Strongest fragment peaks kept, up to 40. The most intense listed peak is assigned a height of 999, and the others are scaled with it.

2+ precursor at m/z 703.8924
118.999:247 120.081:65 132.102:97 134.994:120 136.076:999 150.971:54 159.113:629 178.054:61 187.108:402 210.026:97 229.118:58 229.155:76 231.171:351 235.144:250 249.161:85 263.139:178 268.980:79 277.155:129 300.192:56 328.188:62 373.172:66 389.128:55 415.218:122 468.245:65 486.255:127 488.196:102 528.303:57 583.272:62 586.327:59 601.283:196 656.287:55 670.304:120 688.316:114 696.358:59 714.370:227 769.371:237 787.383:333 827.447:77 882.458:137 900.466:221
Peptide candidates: {"SVIDASDVILYVL": "98%"}
Formula: C65H107N13O21
Monoisotopic mass: 1405.7704 Da
Precursor error: -0.1 ppm
Intensity explained: 74%
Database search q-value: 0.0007
Source protein: Nuclear GTP-binding protein NUG1 (NUG1, P40010)
Location: 171-183
Species: Saccharomyces cerevisiae
Neutral mass: 1405.770 Da
Fragment matches: 132.102 -> y1, 136.076 -> imm Y, 159.113 -> a2, 187.108 -> b2, 229.118 -> internal ID, 231.171 -> y2, 235.144 -> internal YV-CO, 249.161 -> internal LY-CO, 263.139 -> internal YV, 277.155 -> internal LY, 300.192 -> b3, 328.188 -> internal VID, 373.172 -> internal ASDV, 389.128 -> internal DASD, 415.218 -> b4, 468.245 -> b5-H2O, 486.255 -> b5, 670.304 -> b7-H2O, 688.316 -> b7, 769.371 -> b8-H2O, 787.383 -> b8, 882.458 -> b9-H2O, 900.466 -> b9

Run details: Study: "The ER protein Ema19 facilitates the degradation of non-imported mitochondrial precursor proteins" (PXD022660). Species in the dataset: Chlamydomonas reinhardtii and Saccharomyces cerevisiae. The sample: material: cell lysate; medium: full medium with 2% glucose; extract: GFP-Trap co-immunoprecipitation, on-bead tryptic digest. The peptides come from proteins digested with trypsin. Instrument: Q Exactive HF. The software merged each recognised isotope cluster into one peak at charge 1.